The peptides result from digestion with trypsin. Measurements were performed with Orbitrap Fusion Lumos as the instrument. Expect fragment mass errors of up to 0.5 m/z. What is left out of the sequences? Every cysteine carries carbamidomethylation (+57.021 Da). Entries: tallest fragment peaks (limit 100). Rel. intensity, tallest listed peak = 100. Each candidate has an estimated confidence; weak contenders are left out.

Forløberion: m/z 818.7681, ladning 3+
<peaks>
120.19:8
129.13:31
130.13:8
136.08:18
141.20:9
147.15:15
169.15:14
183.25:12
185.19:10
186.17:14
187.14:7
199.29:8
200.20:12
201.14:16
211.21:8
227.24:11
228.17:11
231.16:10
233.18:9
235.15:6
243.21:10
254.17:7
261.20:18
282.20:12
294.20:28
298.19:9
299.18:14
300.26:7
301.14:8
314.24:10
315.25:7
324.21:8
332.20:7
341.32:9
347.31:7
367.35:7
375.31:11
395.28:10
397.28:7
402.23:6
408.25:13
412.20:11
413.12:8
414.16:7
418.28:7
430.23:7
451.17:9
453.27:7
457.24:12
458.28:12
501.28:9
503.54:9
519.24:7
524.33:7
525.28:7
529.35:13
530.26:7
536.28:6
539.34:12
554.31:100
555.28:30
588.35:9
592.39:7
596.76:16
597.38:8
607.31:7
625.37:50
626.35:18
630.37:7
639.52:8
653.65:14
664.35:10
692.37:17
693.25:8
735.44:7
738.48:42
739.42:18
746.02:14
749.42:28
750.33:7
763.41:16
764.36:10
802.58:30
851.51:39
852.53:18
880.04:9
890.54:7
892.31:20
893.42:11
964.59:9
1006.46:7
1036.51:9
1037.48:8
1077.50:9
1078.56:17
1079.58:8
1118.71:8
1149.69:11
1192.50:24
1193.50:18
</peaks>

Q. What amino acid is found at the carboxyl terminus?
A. Lysine (K).

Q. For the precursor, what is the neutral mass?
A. With 1.00728 as the proton mass, (m/z − 1.00728) × 3 = 2453.282 Da.

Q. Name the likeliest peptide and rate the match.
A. KITDAYAENADIANLLLAPYFK (confidence 0.99)

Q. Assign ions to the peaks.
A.
147.15,y1
294.20,y2
457.24,y3
554.31,y4
625.37,y5
738.48,y6
851.51,y7
964.59,y8
1078.56,y9
1149.69,y10
529.35,b5
692.37,b6
763.41,b7
1006.46,b9
1077.50,b10
539.34,b10 2+
1192.50,b11
596.76,b11 2+
653.65,b12 2+
746.02,b14 2+
802.58,b15 2+
129.13,y1-H2O
536.28,y4-H2O
607.31,y5-H2O
501.28,a5
664.35,a6
735.44,a7
120.19,imm. F
136.08,imm. Y
555.28,y4 M+1
626.35,y5 M+1
693.25,b6 M+1
739.42,y6 M+1
764.36,b7 M+1
852.53,y7 M+1
1079.58,y9 M+1
1193.50,b11 M+1

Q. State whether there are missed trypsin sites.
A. 1 altogether: after K1.

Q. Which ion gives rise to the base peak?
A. The signal at m/z 554.31 corresponds to y4, namely the last 4 residues (PYFK), charge 1+.